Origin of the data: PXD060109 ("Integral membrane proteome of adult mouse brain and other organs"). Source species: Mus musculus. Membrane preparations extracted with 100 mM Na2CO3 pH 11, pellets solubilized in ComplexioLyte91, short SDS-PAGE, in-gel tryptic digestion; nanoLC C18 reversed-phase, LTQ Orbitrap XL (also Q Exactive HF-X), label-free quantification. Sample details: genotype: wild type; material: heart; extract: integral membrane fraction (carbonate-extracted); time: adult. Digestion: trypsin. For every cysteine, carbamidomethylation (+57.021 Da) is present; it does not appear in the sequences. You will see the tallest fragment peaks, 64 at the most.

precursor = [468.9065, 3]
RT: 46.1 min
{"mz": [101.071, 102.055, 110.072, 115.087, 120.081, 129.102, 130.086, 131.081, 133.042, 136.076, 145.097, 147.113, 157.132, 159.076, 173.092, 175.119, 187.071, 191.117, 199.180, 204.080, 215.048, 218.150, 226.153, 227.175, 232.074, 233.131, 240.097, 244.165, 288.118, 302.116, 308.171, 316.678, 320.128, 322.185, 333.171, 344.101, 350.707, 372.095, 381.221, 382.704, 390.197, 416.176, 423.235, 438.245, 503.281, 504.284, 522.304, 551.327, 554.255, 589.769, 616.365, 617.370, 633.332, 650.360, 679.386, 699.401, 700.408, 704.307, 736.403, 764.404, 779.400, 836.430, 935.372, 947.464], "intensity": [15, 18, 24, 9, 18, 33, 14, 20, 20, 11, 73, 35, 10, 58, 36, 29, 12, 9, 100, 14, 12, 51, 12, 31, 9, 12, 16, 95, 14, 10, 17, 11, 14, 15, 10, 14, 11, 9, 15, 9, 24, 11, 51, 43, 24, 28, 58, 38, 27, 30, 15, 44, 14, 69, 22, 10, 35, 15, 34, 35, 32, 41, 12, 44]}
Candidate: IIACD(-18.01)GGGGALGHPK (prob. 85%)
Modifications: dehydration on D5
Share of listed intensity explained: 38%
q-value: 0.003
Observed mass: 1403.698 Da
Residues the ladder does not order: D5-G7, G9-A10
Ions assigned: [(110.072, "imm(H)"), (129.102, "y1-H2O"), (130.086, "y1-NH3"), (133.042, "imm(C(cam))"), (147.113, "y1"), (191.117, "y3++"), (199.180, "a2"), (226.153, "y2-H2O"), (227.175, "b2"), (244.165, "y2"), (308.171, "internal LGH"), (372.095, "internal CD(-18.01)GG"), (381.221, "y3"), (438.245, "y4"), (551.327, "y5"), (554.255, "y12++"), (589.769, "y13++"), (679.386, "y7"), (736.403, "y8"), (947.464, "y11")]